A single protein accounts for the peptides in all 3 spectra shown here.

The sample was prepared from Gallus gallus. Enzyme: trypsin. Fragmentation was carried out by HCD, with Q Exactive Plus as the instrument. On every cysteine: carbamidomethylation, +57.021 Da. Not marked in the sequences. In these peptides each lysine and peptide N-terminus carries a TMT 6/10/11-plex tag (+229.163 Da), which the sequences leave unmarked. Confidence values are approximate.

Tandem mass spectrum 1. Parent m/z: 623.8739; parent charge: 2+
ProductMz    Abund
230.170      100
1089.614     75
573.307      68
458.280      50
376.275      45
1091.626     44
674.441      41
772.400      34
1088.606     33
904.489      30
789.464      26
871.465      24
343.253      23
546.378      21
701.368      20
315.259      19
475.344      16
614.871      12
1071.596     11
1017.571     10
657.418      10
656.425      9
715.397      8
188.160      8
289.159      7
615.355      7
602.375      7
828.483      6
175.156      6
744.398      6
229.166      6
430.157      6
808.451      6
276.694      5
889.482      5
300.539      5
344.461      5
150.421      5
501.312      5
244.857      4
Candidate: IDDQAVK (prob. 99%)
Peak labels:
mz,ion
230.17,tag ion
573.31,b3+
458.28,b2+
376.28,y1+
674.44,y4+
772.40,b5+
904.49,y6+
789.46,y5+
871.47,b6+
343.25,b1+
546.38,y3+
701.37,b4+
315.26,a1+
475.34,y2+
614.87,p-H2O++
657.42,y4-NH3+
656.43,y4-H2O+
615.36,p-NH3++
430.16,internal-DDQA

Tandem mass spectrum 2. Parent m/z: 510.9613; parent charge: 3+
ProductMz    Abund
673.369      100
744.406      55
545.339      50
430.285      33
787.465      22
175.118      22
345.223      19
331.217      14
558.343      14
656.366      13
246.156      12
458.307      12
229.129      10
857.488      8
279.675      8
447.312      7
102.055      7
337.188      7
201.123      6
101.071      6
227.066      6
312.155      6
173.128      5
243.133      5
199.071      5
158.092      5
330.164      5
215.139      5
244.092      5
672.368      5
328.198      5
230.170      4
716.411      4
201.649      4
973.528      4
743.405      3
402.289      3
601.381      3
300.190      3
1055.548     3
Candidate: TVQDALESLVAR (prob. 99%)
Peak labels:
mz,ion
673.37,b4+
744.41,b5+
545.34,y5+
430.29,b2+
787.47,y7+
175.12,y1+
345.22,y3+
331.22,b1+
558.34,b3+
656.37,y6-H2O+
246.16,y2+
458.31,y4+
229.13,y2-NH3+
857.49,b6+
102.06,Imm-E
201.12,internal-SL
101.07,Imm-Q
312.16,internal-LES-H2O
173.13,internal-SL-CO
243.13,internal-LE
158.09,y1-NH3+
330.16,internal-LES
215.14,internal-LE-CO
244.09,internal-QD
328.20,y3-NH3+
230.17,tag ion
716.41,a5+
973.53,y9+
402.29,a2+
300.19,internal-SLV
1055.55,b8-H2O+

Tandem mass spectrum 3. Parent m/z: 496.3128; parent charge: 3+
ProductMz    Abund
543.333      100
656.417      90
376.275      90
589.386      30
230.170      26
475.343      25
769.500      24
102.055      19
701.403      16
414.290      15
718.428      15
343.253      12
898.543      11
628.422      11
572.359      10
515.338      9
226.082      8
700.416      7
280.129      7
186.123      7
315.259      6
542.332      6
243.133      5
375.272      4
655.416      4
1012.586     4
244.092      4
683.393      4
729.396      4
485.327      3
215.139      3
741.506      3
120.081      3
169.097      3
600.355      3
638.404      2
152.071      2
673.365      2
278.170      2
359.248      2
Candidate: IAELLENVK (prob. 99%)
Peak labels:
mz,ion
543.33,b3+
656.42,b4+
376.28,y1+
589.39,y3+
230.17,tag ion
475.34,y2+
769.50,b5+
102.06,Imm-E
701.40,y4-NH3+
414.29,b2+
718.43,y4+
343.25,b1+
898.54,b6+
628.42,a4+
572.36,y3-NH3+
515.34,a3+
226.08,internal-EN-H2O
700.42,y4-H2O+
315.26,a1+
243.13,internal-EL
1012.59,b7+
244.09,internal-EN
215.14,internal-EL-CO
741.51,a5+
638.40,b4-H2O+
359.25,y1-NH3+

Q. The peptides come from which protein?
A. Ubiquitin carboxyl-terminal hydrolase 10 (USP10, Q5ZJN4).

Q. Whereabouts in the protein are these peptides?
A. IAELLENVK (382-390), TVQDALESLVAR (629-640), IDDQAVK (752-758).

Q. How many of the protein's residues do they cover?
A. Coverage: 28 of 785 residues, 4%.